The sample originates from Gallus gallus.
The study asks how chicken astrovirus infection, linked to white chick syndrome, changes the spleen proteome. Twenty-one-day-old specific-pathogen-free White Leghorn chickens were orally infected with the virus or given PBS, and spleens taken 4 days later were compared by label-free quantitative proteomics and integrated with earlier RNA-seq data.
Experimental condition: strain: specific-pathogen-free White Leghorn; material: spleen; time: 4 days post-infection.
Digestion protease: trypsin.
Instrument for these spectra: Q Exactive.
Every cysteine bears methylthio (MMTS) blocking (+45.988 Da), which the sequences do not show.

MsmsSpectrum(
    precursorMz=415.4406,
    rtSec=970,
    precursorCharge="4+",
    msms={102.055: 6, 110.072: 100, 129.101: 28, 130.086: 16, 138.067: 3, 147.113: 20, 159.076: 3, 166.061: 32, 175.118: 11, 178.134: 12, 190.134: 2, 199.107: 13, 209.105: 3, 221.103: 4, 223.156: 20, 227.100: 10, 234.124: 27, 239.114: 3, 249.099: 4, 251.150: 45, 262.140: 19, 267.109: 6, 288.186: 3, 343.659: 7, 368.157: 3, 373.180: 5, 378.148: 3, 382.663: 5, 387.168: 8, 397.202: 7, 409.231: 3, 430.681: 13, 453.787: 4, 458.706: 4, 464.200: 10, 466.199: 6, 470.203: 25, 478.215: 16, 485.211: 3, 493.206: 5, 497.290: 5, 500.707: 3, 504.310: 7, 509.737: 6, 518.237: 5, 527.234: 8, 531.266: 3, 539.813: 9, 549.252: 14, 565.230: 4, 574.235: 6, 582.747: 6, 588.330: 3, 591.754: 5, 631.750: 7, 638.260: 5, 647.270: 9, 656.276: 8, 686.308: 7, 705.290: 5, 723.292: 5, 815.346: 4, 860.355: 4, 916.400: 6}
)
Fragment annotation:
147.113,y(1) +K
262.140,y(2) +D
478.215,y(4) +SE
549.252,y(5) +A
686.308,y(6) +H
343.659,y(6)(2+)
815.346,y(7) +E
916.400,y(8) +T
458.706,y(8)(2+)
527.234,y(9)(2+) +H
591.754,y(10)(2+) +E
656.276,y(11)(2+) +E
470.203,y(12)(3+) +P
387.168,y(13)(4+) +H
251.150,b(2) +LH
129.101,y(1)-H2O
130.086,y(1)-NH3
582.747,y(10)-H2O(2+)
647.270,y(11)-H2O(2+)
223.156,a(2)
159.076,AS internal
209.105,HA internal
221.103,HT-H2O internal
239.114,HT internal
249.099,EH-H2O internal
267.109,EH internal
368.157,EHT internal
493.206,HPEE internal
723.292,PEEHTE internal
102.055,immonium E
110.072,immonium H
Candidate peptides:
- LHPEEHTEHASEDK, 99%
Mods: none
Calculated monoisotopic mass: 1657.7332 Da
Explained intensity: 63%
Protein's organism: Gallus gallus